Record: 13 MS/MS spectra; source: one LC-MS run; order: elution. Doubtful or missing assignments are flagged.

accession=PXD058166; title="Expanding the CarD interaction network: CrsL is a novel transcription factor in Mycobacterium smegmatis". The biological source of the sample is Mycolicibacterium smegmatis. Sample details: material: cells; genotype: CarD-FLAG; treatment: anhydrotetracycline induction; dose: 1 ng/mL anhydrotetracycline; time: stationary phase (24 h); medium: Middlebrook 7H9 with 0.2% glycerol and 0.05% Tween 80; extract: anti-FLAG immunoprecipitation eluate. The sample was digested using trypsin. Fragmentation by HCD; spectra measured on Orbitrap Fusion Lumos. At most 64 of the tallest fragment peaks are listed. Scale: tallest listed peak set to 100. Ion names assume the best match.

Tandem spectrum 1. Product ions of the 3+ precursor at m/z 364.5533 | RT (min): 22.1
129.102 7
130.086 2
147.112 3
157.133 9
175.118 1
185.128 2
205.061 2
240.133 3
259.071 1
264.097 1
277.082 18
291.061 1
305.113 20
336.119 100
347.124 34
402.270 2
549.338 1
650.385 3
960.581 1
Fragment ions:
- 129.10: y1-H2O
- 130.09: y1-NH3
- 147.11: y1
- 157.13: a2
- 185.13: b2
- 402.27: y4
- 549.34: y5
- 650.39: y6
Suggested sequence: AIEKTFAAIK [highly likely, 90%]

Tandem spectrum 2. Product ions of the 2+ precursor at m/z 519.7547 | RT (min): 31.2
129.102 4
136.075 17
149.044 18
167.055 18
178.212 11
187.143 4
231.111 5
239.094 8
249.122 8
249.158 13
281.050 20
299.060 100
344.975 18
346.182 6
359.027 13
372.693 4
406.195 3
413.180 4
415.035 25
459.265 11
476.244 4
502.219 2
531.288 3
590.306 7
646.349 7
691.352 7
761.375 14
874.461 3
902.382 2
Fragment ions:
- 249.12: a2
- 346.18: y3
- 372.69: y7-H2O(2+)
- 459.27: y4
- 590.31: y5
- 691.35: y6
Suggested sequence: EFATMINGR [highly likely, 90%]
Likely co-fragmented peptide: YLDGLTAER (2+, m/z 519.27): y4 476.24, y6 646.35, y7 761.38, y8 874.46

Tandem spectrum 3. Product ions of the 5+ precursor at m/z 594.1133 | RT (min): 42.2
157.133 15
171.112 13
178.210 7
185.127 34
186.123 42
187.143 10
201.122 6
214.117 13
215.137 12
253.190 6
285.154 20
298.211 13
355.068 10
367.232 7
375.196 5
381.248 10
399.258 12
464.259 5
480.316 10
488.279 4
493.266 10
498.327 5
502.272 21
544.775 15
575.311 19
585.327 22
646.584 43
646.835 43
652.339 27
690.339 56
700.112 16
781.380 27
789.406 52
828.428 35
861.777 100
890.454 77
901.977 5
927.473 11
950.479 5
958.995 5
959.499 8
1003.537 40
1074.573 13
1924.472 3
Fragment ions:
- 171.11: b2
- 285.15: b3
- 464.26: y4
- 544.78: y10(2+)
- 652.34: y6
- 781.38: y7
- 861.78: y24(3+)
Suggested sequence: GINVTLAERGPDGTLIRDAHVETSAFAR [highly likely, 90%]

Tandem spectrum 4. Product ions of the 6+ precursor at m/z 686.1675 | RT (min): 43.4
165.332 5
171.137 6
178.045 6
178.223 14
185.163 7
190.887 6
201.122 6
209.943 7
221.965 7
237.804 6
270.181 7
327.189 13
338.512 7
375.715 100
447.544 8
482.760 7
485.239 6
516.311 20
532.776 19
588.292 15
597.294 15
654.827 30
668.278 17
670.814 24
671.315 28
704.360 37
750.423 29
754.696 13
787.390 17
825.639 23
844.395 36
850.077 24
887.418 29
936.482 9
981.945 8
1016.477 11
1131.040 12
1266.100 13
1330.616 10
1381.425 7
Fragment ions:
- 201.12: internal LS
- 270.18: internal GVL
- 327.19: y5(2+)
- 375.72: y6(2+)
- 447.54: y12(3+)
- 482.76: b8(2+)
- 485.24: y13(3+)
- 516.31: y4
- 532.78: y10(2+)
- 588.29: y11-H2O(2+)
- 597.29: y11(2+)
- 654.83: b12(2+)
- 670.81: y12(2+)
- 671.32: y12(2+)+i
- 704.36: b13(2+)
- 750.42: y6
- 844.40: b24(3+)
- 936.48: y8
- 1016.48: b19(2+)
- 1266.10: b24(2+)
Suggested sequence: LRVITHEDGTEGVLSDGDHVEVGDQLM(+15.99)EGAADPHEVLR [highly likely, 90%]

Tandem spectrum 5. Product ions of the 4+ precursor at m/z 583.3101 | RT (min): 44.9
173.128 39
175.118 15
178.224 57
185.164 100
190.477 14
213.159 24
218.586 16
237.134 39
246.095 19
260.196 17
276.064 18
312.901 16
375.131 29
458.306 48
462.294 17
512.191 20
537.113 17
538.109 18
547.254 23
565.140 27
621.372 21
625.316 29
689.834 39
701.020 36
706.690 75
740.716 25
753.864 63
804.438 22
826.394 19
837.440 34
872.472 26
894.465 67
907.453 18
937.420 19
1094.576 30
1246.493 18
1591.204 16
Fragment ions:
- 175.12: y1
- 185.16: a2
- 213.16: b2
- 375.13: internal VC(+57.02)D
- 458.31: y4
- 512.19: internal C(+57.02)DVH
- 621.37: y5
- 706.69: y19(3+)
- 837.44: y7
- 872.47: y16(2+)
- 894.47: y8
- 1094.58: y10
Suggested sequence: IVC(+57.02)DVHVGDKLSIGDTYGLIR [highly likely, 90%]

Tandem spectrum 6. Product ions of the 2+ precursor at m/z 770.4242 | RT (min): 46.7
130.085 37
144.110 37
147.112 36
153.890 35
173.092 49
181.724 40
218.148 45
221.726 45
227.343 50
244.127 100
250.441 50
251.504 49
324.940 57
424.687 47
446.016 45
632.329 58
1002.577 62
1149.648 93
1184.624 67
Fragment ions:
- 130.09: y1-NH3
- 147.11: y1
- 173.09: b2
- 218.15: y2
- 244.13: b3
- 1002.58: y9
- 1149.65: y10
Suggested sequence: TAAFFDLDKTVIAK [highly likely, 90%]

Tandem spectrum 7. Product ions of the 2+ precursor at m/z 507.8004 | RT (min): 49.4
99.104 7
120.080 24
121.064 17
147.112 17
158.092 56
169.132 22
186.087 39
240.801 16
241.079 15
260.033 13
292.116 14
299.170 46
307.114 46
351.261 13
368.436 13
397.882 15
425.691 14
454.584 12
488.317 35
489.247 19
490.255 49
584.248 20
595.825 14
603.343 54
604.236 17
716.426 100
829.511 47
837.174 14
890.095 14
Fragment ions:
- 158.09: a2
- 186.09: b2
- 299.17: b3
- 488.32: y4
- 603.34: y5
- 716.43: y6
- 829.51: y7
Suggested sequence: NALLDLSLR [almost certain, 99%]

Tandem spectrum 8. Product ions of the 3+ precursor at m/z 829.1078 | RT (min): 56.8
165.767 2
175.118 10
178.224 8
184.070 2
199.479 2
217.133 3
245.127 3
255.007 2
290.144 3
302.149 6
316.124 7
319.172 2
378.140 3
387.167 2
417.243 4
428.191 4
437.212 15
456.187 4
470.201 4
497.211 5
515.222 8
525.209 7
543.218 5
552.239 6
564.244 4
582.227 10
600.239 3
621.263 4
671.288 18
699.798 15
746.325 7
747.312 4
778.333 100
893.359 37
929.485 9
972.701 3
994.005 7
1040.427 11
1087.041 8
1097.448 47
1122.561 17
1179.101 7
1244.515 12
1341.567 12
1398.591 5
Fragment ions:
- 175.12: y1
- 417.24: y3
- 929.49: y18(2+)
- 994.01: y19(2+)
- 1087.04: y20(2+)
- 1122.56: y21(2+)
- 1179.10: y22(2+)
Suggested sequence: KLAWETSAAERAELAAALADIER [highly likely, 90%]

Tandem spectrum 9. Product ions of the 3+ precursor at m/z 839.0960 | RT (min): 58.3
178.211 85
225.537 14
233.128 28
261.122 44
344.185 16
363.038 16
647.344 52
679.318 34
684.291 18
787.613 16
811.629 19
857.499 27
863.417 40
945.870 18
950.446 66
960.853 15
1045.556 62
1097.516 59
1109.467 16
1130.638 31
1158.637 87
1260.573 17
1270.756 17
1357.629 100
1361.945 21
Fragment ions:
- 233.13: internal PY-CO
- 261.12: internal PY
- 647.34: y6
- 679.32: y12(2+)
- 857.50: b9
- 863.42: y8
- 950.45: y9
- 1045.56: b11
- 1097.52: y10
- 1130.64: a12
- 1158.64: b12
- 1260.57: y11
- 1357.63: y12
Suggested sequence: GRVVIFGAGMGLPYFSTDTTAAQR [highly likely, 90%]

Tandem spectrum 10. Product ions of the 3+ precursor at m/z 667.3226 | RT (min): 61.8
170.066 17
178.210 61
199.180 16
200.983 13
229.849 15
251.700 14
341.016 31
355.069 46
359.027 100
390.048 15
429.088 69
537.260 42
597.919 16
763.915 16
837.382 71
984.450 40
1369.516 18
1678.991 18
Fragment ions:
- 199.18: a2
- 537.26: y5
- 837.38: y8
- 984.45: y9
Suggested sequence: LISSDC(+57.02)VAAVFGGWTSSSR [about even, 60%]

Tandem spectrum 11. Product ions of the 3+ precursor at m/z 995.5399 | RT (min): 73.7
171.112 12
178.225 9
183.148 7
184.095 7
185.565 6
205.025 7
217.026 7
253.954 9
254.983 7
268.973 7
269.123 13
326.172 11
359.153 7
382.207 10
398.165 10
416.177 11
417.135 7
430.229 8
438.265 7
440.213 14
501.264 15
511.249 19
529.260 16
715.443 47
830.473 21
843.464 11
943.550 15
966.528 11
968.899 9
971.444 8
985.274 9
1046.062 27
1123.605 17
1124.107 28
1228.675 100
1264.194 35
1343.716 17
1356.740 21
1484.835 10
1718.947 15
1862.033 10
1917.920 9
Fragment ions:
- 171.11: b2
- 359.15: internal ESAA
- 440.21: b5-H2O
- 501.26: a6
- 511.25: b6-H2O
- 529.26: b6
- 715.44: y7
- 830.47: y8
- 943.55: y9
- 966.53: y19(2+)
- 1123.61: y23(2+)
- 1124.11: y23(2+)+i
- 1228.68: y25(2+)
- 1264.19: y26(2+)
- 1356.74: y13
- 1484.84: y14
- 1718.95: y16
Suggested sequence: GIESAAPLGVSAAAASFKEGNLIDGLISAVR [highly likely, 90%]

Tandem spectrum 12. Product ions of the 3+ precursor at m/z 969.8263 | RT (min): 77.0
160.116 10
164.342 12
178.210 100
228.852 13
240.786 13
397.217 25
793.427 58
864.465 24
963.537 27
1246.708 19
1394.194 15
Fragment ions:
- 397.22: y8(2+)
- 793.43: y8
- 864.47: y9
- 963.54: y10
Suggested sequence: DAAQAAWGSVLEGFETPTLVAPPAQAGPR [about even, 60%]

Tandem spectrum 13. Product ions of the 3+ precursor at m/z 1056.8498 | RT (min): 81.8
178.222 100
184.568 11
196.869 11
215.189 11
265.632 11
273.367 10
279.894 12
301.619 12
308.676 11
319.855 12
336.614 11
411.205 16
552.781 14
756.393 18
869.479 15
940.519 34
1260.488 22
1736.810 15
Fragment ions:
- 756.39: y7
- 869.48: y8
- 940.52: y9
- 1260.49: b11
Suggested sequence: C(+57.02)TAYSDSFNDVPMLSLVGTAVAINPDAALR [about even, 60%]